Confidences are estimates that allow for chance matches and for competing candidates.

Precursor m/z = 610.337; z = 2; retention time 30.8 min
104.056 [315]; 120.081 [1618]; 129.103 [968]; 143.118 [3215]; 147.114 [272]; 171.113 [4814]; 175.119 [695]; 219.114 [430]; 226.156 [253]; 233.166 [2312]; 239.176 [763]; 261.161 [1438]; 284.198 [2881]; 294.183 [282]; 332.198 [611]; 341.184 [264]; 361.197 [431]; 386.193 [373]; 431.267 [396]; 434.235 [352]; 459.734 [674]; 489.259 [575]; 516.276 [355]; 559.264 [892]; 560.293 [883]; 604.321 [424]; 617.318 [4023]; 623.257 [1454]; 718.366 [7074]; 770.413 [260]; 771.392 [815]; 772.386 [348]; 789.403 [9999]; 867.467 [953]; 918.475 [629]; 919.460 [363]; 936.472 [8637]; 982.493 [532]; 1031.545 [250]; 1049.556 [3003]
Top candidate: AVLFATGAQWR
Confidence in the match: 99%
Theoretical neutral mass: 1218.6509 Da | Intensity explained: 85% | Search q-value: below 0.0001 | Protein: AhpF family protein/thioredoxin reductase (DVU_0283, Q72FD1) | Measured neutral mass: 1218.659 Da | Order taken from the database: A1-V2
Fragment annotation: [(789.403, "y7"), (936.472, "y8"), (718.366, "y6"), (171.113, "b2"), (617.318, "y5"), (143.118, "a2"), (1049.556, "y9"), (284.198, "b3"), (233.166, "int(LF-CO)"), (120.081, "immonium F"), (261.161, "int(LF)"), (560.293, "y4"), (771.392, "y7-H2O"), (175.119, "y1"), (459.734, "y8-H2O²⁺"), (332.198, "int(LFA)"), (489.259, "y3"), (361.197, "y2"), (219.114, "int(FA)"), (431.267, "b4"), (516.276, "y9-H2O²⁺"), (1031.545, "y9-H2O")]

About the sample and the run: The study's record names Nitratidesulfovibrio vulgaris str. Hildenborough and Methanococcus maripaludis S2. Digest: trypsin. Data were collected with HCD fragmentation on Orbitrap Exploris 480.